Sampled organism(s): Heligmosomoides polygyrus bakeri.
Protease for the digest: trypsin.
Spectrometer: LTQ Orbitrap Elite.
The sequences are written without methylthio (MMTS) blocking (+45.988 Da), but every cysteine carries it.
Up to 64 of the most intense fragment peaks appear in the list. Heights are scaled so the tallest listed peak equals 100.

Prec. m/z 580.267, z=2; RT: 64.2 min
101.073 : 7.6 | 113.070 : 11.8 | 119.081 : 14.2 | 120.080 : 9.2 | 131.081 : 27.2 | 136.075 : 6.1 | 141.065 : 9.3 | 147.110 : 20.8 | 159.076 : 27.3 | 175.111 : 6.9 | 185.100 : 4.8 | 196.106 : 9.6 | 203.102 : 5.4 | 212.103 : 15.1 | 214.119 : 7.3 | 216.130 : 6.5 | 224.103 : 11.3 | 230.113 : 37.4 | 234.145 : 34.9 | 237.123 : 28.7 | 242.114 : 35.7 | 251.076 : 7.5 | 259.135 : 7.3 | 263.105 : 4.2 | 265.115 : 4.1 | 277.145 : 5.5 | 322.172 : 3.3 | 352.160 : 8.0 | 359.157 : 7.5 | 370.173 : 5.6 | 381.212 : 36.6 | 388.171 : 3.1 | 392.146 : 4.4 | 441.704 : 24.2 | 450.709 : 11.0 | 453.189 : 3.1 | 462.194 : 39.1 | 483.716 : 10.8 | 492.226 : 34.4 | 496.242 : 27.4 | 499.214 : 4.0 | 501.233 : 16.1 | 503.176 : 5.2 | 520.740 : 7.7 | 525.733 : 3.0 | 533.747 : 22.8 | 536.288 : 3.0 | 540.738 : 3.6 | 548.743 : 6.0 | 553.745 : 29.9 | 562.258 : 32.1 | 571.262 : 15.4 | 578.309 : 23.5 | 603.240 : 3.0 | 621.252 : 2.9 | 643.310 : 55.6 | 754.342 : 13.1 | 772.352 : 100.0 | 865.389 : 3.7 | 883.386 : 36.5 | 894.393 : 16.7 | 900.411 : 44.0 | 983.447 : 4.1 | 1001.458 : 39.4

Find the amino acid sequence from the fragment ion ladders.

Precursor m/z 580.267 at 2+ works out to 1158.519 Da neutral mass.

From a start of water plus a proton (19.018), the y ions read from the C-terminal end:
y1 147.110: +128.092 = K
y2 234.145: +87.035 = S
y3 381.212: +147.067 = F
y4 496.242: +115.030 = D
y5 643.310: +147.068 = F
y6 772.352: +129.042 = E
y7 900.411: +128.059 = Q
y8 1001.458: +101.047 = T
From the end of the y ladder to the whole peptide (MH+): 158.07 = perhaps A + S, or G + T (order unknown)

Combined: [158.07 Da]TQEFDFSK. These steps give only the mass of each gap.

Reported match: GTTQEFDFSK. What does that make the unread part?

GT weighs 158.069, for the gap of 158.07.
The peptide's calculated mass is 1158.519 Da.

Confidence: secure
Peak assignments: 120.080 (Imm-F); 131.081 (a(2)); 141.065 (b(2)-H2O); 147.110 (y(1)); 159.076 (b(2)); 203.102 (internal-TT); 212.103 (internal-TQ-H2O); 230.113 (internal-TQ); 234.145 (y(2)); 242.114 (b(3)-H2O); 263.105 (internal-FD); 359.157 (internal-TQE); 370.173 (b(4)-H2O); 381.212 (y(3)); 392.146 (internal-EFD); 441.704 (y(7)-H2O++); 450.709 (y(7)++); 492.226 (y(8)-H2O++); 496.242 (y(4)); 499.214 (b(5)-H2O); 501.233 (y(8)++); 571.262 (p-H2O++); 643.310 (y(5)); 754.342 (y(6)-H2O); 772.352 (y(6)); 883.386 (y(7)-NH3); 900.411 (y(7)); 983.447 (y(8)-H2O); 1001.458 (y(8))